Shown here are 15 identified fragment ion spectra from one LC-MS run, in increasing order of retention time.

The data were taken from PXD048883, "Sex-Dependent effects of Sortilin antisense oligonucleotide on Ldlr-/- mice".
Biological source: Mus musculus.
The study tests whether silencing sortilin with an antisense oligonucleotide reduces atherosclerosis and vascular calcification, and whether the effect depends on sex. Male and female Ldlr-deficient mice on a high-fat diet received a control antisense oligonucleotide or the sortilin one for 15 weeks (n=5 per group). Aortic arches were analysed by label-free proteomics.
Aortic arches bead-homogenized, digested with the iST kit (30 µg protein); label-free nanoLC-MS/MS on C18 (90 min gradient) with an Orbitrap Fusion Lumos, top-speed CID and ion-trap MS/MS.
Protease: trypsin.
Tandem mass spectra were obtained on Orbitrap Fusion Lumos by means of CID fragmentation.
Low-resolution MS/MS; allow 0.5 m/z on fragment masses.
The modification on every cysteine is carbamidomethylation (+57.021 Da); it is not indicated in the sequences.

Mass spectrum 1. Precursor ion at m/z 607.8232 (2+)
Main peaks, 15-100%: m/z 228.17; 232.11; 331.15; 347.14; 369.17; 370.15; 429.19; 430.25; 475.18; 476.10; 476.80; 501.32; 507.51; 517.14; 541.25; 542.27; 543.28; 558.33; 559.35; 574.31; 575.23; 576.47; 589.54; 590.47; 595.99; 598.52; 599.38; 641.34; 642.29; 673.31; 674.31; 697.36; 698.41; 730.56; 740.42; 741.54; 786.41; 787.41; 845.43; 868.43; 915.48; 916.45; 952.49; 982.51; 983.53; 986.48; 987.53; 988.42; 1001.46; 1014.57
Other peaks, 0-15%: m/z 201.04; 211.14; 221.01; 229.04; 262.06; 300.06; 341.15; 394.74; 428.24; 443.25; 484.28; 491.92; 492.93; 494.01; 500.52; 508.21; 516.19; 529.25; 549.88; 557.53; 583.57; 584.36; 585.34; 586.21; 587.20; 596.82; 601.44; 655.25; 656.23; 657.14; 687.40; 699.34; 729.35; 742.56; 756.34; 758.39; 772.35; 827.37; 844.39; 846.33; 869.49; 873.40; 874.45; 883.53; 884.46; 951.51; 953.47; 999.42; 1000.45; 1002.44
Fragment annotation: y2 +GR (232.11) | y3 +D (347.14) | y4 +Q (475.18) | y5 +V (574.31) | y6 +V (673.31) | y7 +L (786.41) | y8 +E (915.48) | y9 +V (1014.57) | b2 +AE (201.04) | b3 +V (300.06) | b4 +E (429.19) | b5 +L (542.27) | b6 +V (641.34) | b7 +V (740.42) | b8 +Q (868.43) | prec-18^2+ (598.52) | y4 iso1 (476.10) | b5 iso1 (543.28) | y5 iso1 (575.23) | b6 iso1 (642.29) | y6 iso1 (674.31) | b7 iso1 (741.54) | y7 iso1 (787.41) | b8 iso1 (869.49) | y8 iso1 (916.45)
Sequence: AEVELVVQDGR
Confidence: 99%

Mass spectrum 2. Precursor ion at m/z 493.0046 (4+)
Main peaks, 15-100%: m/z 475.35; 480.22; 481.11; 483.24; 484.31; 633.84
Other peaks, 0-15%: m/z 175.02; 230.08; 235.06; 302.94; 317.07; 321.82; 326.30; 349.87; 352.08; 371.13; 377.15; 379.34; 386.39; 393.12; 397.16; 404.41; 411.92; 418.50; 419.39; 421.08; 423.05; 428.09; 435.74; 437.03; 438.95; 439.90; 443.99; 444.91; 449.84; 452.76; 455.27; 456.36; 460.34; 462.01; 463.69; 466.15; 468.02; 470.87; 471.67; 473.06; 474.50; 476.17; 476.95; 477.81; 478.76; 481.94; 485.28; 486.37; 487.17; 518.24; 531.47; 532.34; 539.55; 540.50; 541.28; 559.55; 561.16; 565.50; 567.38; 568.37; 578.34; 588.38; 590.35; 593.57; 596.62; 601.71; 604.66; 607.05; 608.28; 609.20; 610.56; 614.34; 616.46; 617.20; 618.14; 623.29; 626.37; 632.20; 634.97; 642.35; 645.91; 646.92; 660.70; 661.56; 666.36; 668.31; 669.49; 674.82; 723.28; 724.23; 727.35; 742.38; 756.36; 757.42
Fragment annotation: y8^2+ (483.24) | y11^2+ +STI (633.84) | y11^3+ (423.05) | y12^2+ +A (669.49) | b5 (632.20)
Sequence: KLQDFASTIEVM[Oxidation]EEGKK
Confidence: 99%

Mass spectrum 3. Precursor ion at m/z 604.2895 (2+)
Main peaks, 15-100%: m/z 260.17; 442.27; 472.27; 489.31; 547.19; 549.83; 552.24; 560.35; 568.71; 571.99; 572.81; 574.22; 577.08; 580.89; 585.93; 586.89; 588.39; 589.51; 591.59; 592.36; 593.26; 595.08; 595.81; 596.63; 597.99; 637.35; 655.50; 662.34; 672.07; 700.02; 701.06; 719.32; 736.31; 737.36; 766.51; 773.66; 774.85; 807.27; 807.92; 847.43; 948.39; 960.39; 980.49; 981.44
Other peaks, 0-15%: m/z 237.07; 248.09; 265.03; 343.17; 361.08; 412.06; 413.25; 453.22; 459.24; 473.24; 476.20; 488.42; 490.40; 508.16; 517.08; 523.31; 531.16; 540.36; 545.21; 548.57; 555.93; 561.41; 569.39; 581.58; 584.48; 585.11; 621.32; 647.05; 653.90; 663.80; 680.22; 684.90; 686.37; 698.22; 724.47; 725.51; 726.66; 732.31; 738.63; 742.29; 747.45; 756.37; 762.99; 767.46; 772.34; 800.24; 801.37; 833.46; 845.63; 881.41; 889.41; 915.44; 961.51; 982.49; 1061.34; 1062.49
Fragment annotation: y2 +LK (260.17) | y4 +PD (472.27) | y6 +M[Oxidation]I (732.31) | y7 +D (847.43) | y8 +L (960.39) | b2 +CS (248.09) | b3 +L (361.08) | b4 +D (476.20) | b6 +M[Oxidation]I (736.31) | b7 +P (833.46) | b8 +D (948.39) | b9 +L (1061.34) | b3-18 (343.17) | prec-18^2+ (595.08) | y4 iso1 (473.24) | b6 iso1 (737.36) | y8 iso1 (961.51)
Sequence: CSLDM[Oxidation]IPDLK
Confidence: 99%

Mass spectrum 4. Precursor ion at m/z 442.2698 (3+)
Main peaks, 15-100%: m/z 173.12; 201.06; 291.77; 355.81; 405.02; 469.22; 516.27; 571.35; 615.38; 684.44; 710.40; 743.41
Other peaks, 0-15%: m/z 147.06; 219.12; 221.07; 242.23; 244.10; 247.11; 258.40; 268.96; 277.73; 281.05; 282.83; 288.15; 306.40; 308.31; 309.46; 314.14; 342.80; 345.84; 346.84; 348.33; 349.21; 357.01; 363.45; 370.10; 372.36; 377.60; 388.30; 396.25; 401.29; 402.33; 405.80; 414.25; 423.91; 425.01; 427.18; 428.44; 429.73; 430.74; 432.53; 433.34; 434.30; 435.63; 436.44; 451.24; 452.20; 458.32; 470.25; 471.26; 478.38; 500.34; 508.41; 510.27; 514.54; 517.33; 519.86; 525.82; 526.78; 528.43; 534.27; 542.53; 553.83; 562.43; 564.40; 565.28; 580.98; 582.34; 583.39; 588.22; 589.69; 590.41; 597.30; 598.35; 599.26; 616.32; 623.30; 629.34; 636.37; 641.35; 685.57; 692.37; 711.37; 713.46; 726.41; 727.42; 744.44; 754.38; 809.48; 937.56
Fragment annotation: y1 +K (147.06) | y3 +LQ (388.30) | y4 +Q (516.27) | y5 +V (615.38) | y5^2+ (308.31) | y6 +Q (743.41) | y6^2+ (372.36) | b2 +QI (242.23) | b3 +Q (370.10) | b5 +VL (582.34) | b5^2+ (291.77) | b6 +Q (710.40) | b6^2+ (355.81) | b7 +V (809.48) | b8 +Q (937.56) | b9^2+ +L (525.82) | y5-17 (598.35) | b4-18 (451.24) | b4 or b8^2+ (469.22) | y4 iso1 (517.33) | b5 iso1 (583.39) | y5-17 iso1 (599.26) | y5 iso1 (616.32) | b6 iso1 (711.37) | y6 iso1 (744.44)
Sequence: QIQVLQVQLQK
Confidence: 99%

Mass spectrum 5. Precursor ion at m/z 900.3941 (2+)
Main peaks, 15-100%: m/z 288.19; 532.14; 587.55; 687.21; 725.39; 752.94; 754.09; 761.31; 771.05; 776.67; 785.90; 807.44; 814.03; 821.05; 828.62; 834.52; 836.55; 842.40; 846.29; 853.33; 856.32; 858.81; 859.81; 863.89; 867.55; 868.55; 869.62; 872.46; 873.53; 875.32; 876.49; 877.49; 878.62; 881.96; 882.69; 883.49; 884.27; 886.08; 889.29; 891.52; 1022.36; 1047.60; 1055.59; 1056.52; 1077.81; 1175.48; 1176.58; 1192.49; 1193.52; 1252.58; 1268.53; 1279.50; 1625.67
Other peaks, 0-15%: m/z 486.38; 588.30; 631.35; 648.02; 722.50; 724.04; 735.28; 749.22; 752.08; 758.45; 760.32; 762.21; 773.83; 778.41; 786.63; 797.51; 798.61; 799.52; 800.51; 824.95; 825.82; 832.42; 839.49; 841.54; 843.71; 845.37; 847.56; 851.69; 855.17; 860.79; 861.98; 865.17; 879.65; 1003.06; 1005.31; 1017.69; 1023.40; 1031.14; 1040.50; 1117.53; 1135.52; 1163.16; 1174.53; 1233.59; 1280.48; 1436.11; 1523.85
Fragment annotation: y2 +LR (288.19) | y4 +DE (532.14) | y5 +V (631.35) | y6 +E (760.32) | y7 +D (875.32) | y8 +M[Oxidation] (1022.36) | y9 +I (1135.52) | y10 +G (1192.49) | y11 +S (1279.50) | y14^2+ +YGN (807.44) | b8 (778.41) | b10 +M[Oxidation]D (1040.50) | b12 +EV (1268.53) | b15 +DEL (1625.67) | y8-17 (1005.31) | b7-17 (648.02) | prec-18^2+ (891.52) | y8 iso1 (1023.40) | y10 iso1 (1193.52) | y11 iso1 (1280.48)
Sequence: GEYGNSGIM[Oxidation]DEVDELR
Confidence: 99%

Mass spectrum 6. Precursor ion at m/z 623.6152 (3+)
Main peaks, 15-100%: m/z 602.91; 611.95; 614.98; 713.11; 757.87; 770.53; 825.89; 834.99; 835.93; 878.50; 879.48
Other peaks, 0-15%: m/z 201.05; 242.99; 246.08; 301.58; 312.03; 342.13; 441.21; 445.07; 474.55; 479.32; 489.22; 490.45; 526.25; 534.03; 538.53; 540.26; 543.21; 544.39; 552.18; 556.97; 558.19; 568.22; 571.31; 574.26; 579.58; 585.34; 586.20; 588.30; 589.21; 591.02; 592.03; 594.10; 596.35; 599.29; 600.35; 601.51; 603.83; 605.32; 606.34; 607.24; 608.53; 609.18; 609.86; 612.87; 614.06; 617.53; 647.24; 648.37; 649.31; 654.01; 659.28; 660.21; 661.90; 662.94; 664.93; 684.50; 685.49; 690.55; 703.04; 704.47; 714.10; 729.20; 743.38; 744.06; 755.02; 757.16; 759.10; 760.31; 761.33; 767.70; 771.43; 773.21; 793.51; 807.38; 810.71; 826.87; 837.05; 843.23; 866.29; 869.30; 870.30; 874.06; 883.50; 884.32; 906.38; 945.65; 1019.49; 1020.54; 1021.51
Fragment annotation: y5 (659.28) | y9^2+ (602.91) | y10^2+ +Y (684.50) | y11^2+ +G (713.11) | y12^2+ +D (770.53) | y13^2+ +E (834.99) | y14^2+ +S (878.50) | b2 +IS (201.05) | y13-18^2+ (825.89) | y14-18^2+ (869.30)
Sequence: ISEDGYPWDM[Oxidation]VFHTR
Confidence: 99%

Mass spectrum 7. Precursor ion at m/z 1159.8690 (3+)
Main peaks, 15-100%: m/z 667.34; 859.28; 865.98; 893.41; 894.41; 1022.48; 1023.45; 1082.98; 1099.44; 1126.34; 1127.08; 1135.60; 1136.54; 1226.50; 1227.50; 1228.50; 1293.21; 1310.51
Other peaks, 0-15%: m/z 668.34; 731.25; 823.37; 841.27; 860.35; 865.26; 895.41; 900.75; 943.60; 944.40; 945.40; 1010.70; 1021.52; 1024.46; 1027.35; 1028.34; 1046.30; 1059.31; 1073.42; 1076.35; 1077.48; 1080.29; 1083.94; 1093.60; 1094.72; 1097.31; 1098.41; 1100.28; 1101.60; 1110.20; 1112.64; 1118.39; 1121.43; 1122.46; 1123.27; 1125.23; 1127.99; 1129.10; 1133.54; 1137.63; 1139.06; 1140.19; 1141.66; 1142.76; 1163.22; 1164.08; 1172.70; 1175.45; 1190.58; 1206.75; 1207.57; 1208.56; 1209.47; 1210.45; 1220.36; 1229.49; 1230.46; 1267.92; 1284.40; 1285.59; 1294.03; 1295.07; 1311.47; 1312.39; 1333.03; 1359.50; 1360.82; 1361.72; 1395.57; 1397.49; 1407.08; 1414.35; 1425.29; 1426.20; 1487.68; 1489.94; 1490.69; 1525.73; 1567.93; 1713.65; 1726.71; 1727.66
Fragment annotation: y6 (667.34) | y8 +PE (893.41) | y9 +E (1022.48) | y10 +L (1135.60) | y20^2+ (1126.34) | y21^2+ +Q (1190.58) | y24^2+ +PAA (1310.51) | b8 (731.25) | b9 +Q (859.28) | b11 +PA (1027.35) | b12 +A (1098.41) | b13 +Q (1226.50) | b20^2+ (1021.52) | b24^2+ (1228.50) | b25^2+ +E (1293.21) | b9-18 (841.27) | b13-18 (1208.56) | y6 iso1 (668.34) | b9 iso1 (860.35) | y8 iso1 (894.41) | y9 iso1 (1023.45) | b13 iso1 (1227.50)
Sequence: SSEGPSEGQPAAQPEMESELETALEPEPPQPTK
Confidence: 90%

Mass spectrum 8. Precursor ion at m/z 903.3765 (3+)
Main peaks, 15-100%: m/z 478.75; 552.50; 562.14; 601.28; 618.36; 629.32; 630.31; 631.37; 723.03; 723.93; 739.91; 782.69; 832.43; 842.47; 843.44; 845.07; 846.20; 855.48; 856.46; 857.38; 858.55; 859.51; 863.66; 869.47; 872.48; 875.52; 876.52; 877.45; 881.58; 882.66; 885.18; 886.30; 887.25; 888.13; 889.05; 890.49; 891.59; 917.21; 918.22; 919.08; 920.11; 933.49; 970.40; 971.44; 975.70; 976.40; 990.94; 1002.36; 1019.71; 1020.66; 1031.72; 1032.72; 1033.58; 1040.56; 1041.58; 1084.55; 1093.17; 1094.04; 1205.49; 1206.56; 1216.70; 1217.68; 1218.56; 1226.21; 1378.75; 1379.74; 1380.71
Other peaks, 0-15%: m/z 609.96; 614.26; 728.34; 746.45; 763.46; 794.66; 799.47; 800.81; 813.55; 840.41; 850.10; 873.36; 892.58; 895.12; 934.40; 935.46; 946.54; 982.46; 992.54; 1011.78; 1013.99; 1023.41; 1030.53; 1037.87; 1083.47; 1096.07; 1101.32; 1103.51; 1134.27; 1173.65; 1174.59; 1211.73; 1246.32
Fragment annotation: y9 (1103.51) | y12^2+ +PED (723.03) | y14^2+ +PM[Oxidation] (845.07) | y15^2+ +F (918.22) | y17^2+ +SD (1019.71) | y18^2+ +F (1093.17) | y20^2+ +SC (1216.70) | b16^2+ (982.46) | b8-18 (1002.36)
Sequence: EM[Oxidation]SCFSDFPM[Oxidation]PEDFPNFLHNSK
Confidence: 99%

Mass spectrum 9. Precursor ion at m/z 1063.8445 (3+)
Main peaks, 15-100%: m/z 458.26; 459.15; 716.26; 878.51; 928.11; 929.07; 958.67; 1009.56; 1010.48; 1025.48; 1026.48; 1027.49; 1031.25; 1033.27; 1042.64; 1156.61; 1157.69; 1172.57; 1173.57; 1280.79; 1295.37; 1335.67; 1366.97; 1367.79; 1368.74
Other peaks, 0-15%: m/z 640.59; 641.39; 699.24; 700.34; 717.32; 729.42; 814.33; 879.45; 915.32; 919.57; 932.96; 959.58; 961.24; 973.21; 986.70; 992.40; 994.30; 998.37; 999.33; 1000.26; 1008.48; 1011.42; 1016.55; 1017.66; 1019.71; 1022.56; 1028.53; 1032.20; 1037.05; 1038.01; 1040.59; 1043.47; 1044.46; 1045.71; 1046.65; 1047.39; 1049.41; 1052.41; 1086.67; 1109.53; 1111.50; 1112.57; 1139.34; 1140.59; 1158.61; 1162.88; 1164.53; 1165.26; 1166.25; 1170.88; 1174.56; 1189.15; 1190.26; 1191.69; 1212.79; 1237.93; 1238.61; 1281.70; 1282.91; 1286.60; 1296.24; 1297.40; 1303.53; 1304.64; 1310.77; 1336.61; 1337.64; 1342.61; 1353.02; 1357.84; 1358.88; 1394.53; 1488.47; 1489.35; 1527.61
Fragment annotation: y4 (458.26) | y9 (1025.48) | y10 +F (1172.57) | y11 +Y (1335.67) | y20^2+ (1140.59) | y21^2+ +P (1189.15) | y22^2+ +P (1237.93) | b7 (716.26) | b11 (1156.61) | b17^2+ (878.51) | b18^2+ +V (928.11) | b25^2+ (1366.97) | b7-17 (699.24) | b10-17 (992.40) | b19^2+ or b10 (1009.56) | y4 iso1 (459.15) | b7 iso1 (717.32) | y9 iso1 (1026.48) | y10 iso1 (1173.57) | y11 iso1 (1336.61)
Sequence: VGDTNDNPPVFGQSVVEVYFPENNIPGER
Confidence: 90%

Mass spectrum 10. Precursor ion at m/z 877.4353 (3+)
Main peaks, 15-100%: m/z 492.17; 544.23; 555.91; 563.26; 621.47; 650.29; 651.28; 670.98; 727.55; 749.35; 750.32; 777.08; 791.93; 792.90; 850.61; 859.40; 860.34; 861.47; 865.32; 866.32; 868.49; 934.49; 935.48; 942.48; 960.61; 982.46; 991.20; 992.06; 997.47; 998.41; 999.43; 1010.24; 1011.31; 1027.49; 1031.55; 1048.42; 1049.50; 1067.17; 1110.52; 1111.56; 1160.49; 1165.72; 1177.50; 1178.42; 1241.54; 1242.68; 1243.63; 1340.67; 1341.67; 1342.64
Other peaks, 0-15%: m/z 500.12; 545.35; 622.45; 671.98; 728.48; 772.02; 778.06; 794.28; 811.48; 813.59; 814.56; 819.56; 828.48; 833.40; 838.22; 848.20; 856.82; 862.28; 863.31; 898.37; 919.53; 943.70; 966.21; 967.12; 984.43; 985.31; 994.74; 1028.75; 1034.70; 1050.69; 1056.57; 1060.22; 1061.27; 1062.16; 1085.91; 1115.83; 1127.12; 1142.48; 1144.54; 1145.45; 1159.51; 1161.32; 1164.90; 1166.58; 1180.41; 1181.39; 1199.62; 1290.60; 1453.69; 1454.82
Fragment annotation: y4 (492.17) | y5 +A (563.26) | y6 +S (650.29) | y7 +V (749.35) | y9 +GQ (934.49) | y10 +N (1048.42) | y11 +E (1177.50) | y12 +L (1290.60) | y18^2+ (967.12) | b8 (898.37) | b9 +V (997.47) | b10 +L (1110.52) | b10^2+ (555.91) | b11 +M (1241.54) | b11^2+ (621.47) | b12 +V (1340.67) | b12^2+ (670.98) | b13 +L (1453.69) | b13^2+ (727.55) | b14^2+ +E (791.93) | b18^2+ (991.20) | b19^2+ +S (1034.70) | y8-18 (859.40) | y8-17 (860.34) | y11-18 (1159.51) | y11-17 (1160.49) | y19^2+ or y10-17 (1031.55) | y6 iso1 (651.28) | y7 iso1 (750.32) | y8-17 iso1 (861.47) | y9 iso1 (935.48) | b9 iso1 (998.41) | b10 iso1 (1111.56) | y11-17 iso1 (1161.32) | y11 iso1 (1178.42) | b12 iso1 (1341.67) | b13 iso1 (1454.82)
Sequence: TPEIQEEAVLMVLENGQVSAEESK
Confidence: 99%

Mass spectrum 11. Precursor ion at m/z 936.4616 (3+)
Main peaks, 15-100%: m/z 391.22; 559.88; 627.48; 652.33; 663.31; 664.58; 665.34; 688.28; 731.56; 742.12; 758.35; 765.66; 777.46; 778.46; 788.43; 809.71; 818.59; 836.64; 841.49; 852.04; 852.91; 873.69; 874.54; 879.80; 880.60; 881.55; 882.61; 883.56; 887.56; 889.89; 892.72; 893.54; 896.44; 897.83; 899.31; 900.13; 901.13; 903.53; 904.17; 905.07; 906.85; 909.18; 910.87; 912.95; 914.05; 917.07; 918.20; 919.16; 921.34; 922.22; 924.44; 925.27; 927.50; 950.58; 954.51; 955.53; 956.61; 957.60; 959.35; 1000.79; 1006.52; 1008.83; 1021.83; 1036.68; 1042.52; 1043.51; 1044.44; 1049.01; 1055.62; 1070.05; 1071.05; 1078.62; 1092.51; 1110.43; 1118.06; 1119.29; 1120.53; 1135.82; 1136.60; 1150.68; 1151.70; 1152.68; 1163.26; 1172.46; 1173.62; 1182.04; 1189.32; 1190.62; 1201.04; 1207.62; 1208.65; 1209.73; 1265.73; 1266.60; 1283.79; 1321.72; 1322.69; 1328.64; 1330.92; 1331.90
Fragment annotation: y3 +LMK (391.22) | y5 +NF (652.33) | y6 +I (765.66) | y7 +D (880.60) | y8 +Y (1043.51) | y9 +E (1172.46) | y16^2+ (927.50) | b7 (841.49) | b8 +L (954.51) | b12 (1328.64) | b15^2+ +SGY (818.59) | b19^2+ (1078.62) | b20^2+ +N (1135.82) | b22^2+ +FL (1265.73) | y7 iso1 (881.55) | y8 iso1 (1044.44)
Sequence: HLYSLNLLSTEGSGYEYDINFLMK
Confidence: 99%

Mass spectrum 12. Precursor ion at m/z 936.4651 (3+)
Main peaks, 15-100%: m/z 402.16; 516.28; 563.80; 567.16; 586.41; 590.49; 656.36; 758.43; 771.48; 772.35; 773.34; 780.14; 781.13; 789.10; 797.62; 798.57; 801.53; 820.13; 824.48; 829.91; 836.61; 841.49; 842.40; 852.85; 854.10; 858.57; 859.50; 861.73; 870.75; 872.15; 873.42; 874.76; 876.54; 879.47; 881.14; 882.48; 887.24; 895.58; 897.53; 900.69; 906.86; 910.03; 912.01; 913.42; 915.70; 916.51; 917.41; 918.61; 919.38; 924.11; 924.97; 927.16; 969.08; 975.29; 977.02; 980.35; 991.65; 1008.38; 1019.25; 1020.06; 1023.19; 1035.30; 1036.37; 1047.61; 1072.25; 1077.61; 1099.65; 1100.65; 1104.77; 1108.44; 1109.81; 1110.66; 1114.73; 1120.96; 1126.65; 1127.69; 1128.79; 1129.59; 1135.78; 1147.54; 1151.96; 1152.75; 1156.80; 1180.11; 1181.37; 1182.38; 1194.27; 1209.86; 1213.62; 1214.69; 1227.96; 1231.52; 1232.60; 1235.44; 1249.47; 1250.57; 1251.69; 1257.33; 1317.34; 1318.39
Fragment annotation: y4 (516.28) | y6 +EI (758.43) | y8 +GT (916.51) | y10 +PI (1126.65) | y14^2+ (780.14) | y15^2+ +I (836.61) | y16^2+ +T (887.24) | y18^2+ +TY (1019.25) | y19^2+ +Y (1100.65) | b6 (771.48) | b8 +TY (1035.30) | b10 +TI (1249.47) | b14^2+ (841.49) | b17^2+ +PIG (975.29) | b23^2+ (1317.34) | b10-18 (1231.52) | b6 iso1 (772.35) | y8 iso1 (917.41) | b8 iso1 (1036.37) | y10 iso1 (1127.69) | b10-18 iso1 (1232.60) | b10 iso1 (1250.57)
Sequence: FSEPFYTYTISEDTPIGTEIDLIR
Confidence: 99%

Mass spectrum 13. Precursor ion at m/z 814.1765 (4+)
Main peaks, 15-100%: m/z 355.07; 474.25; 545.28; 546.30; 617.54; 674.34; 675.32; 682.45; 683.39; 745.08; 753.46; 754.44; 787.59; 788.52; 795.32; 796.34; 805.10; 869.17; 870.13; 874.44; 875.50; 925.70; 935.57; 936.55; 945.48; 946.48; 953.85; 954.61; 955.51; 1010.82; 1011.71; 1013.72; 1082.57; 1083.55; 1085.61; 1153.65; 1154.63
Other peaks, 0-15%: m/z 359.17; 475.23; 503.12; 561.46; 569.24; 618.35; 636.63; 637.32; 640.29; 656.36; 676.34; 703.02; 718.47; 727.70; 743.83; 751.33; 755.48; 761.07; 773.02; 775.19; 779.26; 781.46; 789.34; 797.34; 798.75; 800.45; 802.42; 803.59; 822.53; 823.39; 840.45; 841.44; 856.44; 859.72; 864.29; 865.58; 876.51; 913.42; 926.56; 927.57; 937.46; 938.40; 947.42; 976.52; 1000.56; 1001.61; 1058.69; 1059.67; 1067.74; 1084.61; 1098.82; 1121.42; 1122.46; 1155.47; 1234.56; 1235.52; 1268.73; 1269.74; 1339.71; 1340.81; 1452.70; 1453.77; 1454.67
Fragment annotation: y6 (800.45) | y14^2+ (869.17) | y15^2+ +L (925.70) | y16^2+ +G (953.85) | y17^2+ +L (1010.82) | y20^3+ +QVI (787.59) | b10 (1121.42) | b11 +I (1234.56) | b16-18^2+ (874.44) | y17^3+ or b12^2+ (674.34) | y12^2+ or y19^3+ (745.08) | b11 iso1 (1235.52)
Sequence: SELSSNFEQVILGLM[Oxidation]TPTVLYDVQELRR
Confidence: 90%

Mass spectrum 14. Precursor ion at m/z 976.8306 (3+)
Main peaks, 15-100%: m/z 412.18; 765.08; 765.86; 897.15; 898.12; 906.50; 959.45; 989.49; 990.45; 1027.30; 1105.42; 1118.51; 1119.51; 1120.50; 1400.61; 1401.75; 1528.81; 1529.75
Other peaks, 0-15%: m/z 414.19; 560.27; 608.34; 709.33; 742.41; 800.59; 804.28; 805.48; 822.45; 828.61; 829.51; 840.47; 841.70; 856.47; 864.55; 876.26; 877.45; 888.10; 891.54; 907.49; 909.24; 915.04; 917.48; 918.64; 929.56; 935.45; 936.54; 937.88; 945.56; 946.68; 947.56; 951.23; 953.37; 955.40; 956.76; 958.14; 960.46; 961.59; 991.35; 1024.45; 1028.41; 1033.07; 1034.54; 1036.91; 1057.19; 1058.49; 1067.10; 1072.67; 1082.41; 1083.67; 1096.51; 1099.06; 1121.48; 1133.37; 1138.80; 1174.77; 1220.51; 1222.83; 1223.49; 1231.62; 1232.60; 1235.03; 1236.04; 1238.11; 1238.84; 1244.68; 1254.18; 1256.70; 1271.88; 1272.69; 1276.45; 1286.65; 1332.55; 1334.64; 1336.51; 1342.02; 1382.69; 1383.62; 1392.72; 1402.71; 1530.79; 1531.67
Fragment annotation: y8 (906.50) | y10 +PD (1118.51) | y11 +L (1231.62) | y12 +T (1332.55) | y14 +PV (1528.81) | y14^2+ (765.08) | y18^2+ (1027.30) | y22^2+ (1236.04) | y23^2+ +T (1286.65) | b10 (989.49) | b12 +PW (1272.69) | b13 +Q (1400.61) | b25^2+ (1334.64) | b16-18^2+ (840.47) | b17-18^2+ (897.15) | b18-18^2+ (945.56) | a12 (1244.68) | y8 iso1 (907.49) | b10 iso1 (990.45) | y10 iso1 (1119.51) | y11 iso1 (1232.60) | b13 iso1 (1401.75) | y14 iso1 (1529.75)
Sequence: LVGSTADMTLPWQPVTLPDPEGFLTDK
Confidence: 90%

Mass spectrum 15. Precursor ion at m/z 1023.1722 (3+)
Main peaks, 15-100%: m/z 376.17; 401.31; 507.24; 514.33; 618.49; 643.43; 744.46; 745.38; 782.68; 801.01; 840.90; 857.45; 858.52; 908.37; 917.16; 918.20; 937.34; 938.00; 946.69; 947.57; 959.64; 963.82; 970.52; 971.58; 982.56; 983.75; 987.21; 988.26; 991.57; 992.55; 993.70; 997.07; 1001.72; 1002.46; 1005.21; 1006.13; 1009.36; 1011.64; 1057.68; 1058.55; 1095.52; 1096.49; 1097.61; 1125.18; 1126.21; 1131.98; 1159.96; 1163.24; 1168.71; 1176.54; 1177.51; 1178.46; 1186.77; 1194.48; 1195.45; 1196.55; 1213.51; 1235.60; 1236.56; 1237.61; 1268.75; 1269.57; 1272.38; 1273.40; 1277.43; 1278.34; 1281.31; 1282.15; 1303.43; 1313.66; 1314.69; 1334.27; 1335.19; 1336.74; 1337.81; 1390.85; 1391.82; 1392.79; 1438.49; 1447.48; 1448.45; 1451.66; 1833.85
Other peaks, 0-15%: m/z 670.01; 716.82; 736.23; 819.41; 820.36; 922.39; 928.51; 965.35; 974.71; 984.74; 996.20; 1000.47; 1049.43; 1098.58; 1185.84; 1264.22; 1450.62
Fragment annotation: y6 (736.23) | y7 +W (922.39) | y8 +S (1009.36) | y10 +PE (1235.60) | y10^2+ (618.49) | y11 +T (1336.74) | y12 +N (1450.62) | y13^2+ +L (782.68) | y16^2+ +TLN (946.69) | y19^2+ +PLF (1125.18) | y20^2+ +S (1168.71) | y22^2+ +PQ (1281.31) | b3 +FLD (376.17) | b4 +M (507.24) | b7 +PQS (819.41) | b10 +PLF (1176.54) | b11 +T (1277.43) | b12 +L (1390.85) | b16^2+ (917.16) | b25^2+ (1447.48) | b15-18^2+ (857.45) | y10 iso1 (1236.56) | y11 iso1 (1337.81) | b12 iso1 (1391.82)
Sequence: FLDMPQSPLFTLNLNTPESWM[Oxidation]VESVR
Confidence: 99%